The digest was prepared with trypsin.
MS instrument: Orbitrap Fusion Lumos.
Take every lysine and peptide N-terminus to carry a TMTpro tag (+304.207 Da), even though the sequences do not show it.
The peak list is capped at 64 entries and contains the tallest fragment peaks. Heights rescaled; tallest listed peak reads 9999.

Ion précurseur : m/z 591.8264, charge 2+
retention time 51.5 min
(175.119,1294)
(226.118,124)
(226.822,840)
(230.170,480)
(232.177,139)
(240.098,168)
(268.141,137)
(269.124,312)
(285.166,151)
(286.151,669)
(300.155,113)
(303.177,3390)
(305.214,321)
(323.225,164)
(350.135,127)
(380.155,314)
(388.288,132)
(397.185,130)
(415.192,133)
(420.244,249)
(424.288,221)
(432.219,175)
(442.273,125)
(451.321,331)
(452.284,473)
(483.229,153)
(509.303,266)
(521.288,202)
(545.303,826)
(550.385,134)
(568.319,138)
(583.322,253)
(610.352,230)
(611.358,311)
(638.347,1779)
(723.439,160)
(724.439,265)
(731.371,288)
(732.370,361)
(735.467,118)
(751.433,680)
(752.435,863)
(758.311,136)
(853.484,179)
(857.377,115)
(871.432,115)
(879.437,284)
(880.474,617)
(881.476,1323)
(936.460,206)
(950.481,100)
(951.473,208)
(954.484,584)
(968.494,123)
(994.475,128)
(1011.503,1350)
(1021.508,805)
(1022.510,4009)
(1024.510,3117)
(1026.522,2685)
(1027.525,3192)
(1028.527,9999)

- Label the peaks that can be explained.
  {"y1": 175.119, "y2": 303.177, "y3": 432.219, "y4": 545.303, "y6": 731.371, "b1": 452.284, "b2": 509.303, "b3": 638.347, "b4": 751.433, "b5": 880.474, "y2-H2O": 285.166, "y2-NH3": 286.151, "y3-NH3": 415.192, "a1": 424.288, "a3": 610.352, "a4": 723.439, "GEI internal": 300.155, "whole tag": 305.214}

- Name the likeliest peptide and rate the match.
  #1 FGEIEQR: 99%

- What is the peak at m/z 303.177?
  mz=303.177; ion=y2; description=the last 2 residues (QR), charge 1+

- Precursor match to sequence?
  The theoretical value, m/z 591.8255, yields a relative error of +1.5 ppm.

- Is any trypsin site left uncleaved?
  No missed cleavages.

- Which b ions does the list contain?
  b1, b2, b3, b4 and b5.